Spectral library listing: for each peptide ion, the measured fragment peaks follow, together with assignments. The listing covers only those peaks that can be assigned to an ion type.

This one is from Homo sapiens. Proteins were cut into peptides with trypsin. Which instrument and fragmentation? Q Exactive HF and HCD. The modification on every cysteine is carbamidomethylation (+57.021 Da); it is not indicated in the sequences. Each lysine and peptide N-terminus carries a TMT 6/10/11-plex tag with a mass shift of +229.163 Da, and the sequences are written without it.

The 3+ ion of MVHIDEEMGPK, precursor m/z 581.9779
'110.072': 100 "imm. H"
'230.170': 62 "whole tag"
'237.168': 9 "y2²⁺"
'245.077': 7 "internal-DE"
'299.173': 34 "b3²⁺"
'333.216': 8 "a1"
'361.210': 38 "b1"
'376.276': 44 "y1"
'413.228': 54 "b5²⁺"
'432.284': 15 "a2"
'460.279': 88 "b2"
'473.329': 41 "y2"
'477.750': 16 "b6²⁺"
'530.350': 41 "y3"
'569.343': 16 "a3"
'597.338': 62 "b3"
'661.391': 17 "y4"
Certainty: 0.99

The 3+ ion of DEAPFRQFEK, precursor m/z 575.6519
'120.081': 25 "imm. F"
'230.170': 100 "whole tag"
'345.197': 17 "b1"
'376.276': 95 "y1"
'446.245': 8 "a2"
'474.240': 26 "b2"
'505.318': 13 "y2"
'545.277': 35 "b3"
'652.387': 10 "y3"
'690.876': 8 "y9²⁺"
'762.435': 10 "y4-H2O"
Certainty: 0.99

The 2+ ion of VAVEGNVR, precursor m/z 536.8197
'112.087': 9 "imm. R-NH3"
'143.118': 7 "internal-AV-CO"
'158.092': 21 "y1-NH3"
'171.113': 8 "internal-AV"
'172.072': 6 "internal-GN"
'175.119': 57 "y1"
'230.170': 100 "whole tag"
'257.161': 9 "y2-NH3"
'274.187': 7 "y2"
'283.104': 7 "internal-EGN-H2O"
'301.114': 6 "internal-EGN"
'301.244': 24 "a1"
'329.238': 31 "b1"
'371.204': 7 "y3-NH3"
'400.276': 36 "b2"
'445.251': 33 "y4"
'471.350': 7 "a3"
'499.344': 37 "b3"
'574.293': 6 "y5"
'628.387': 21 "b4"
'673.363': 7 "y6"
'685.408': 25 "b5"
'744.399': 30 "y7"
'771.455': 12 "a6"
'799.451': 23 "b6"
Certainty: 0.99